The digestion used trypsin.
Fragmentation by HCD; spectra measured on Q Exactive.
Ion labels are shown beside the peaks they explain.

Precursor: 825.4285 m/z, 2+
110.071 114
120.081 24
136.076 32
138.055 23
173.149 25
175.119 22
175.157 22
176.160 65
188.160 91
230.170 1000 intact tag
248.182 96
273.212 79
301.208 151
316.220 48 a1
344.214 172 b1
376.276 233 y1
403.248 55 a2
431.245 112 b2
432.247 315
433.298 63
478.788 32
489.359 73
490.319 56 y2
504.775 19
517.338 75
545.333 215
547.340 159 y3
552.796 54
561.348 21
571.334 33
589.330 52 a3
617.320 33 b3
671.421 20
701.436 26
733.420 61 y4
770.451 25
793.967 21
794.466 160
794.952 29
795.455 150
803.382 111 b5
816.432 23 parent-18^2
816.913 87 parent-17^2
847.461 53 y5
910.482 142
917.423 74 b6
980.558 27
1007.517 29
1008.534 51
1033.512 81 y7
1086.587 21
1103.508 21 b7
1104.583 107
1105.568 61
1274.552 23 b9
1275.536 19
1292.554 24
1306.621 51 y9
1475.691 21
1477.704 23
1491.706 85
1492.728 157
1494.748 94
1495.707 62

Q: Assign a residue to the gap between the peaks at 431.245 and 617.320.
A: Difference 186.075, in line with tryptophan (W) (residue mass 186.079).

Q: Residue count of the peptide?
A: A total of 10 residues.

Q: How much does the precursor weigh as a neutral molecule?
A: From (m/z − 1.00728) × 2 we get 1648.842 Da.

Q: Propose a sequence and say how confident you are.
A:
  [TMT6plex]-NSWGENWGNK[TMT6plex] (near certain)

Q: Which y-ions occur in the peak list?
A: y1, y2, y3, y4, y5, y7 and y9.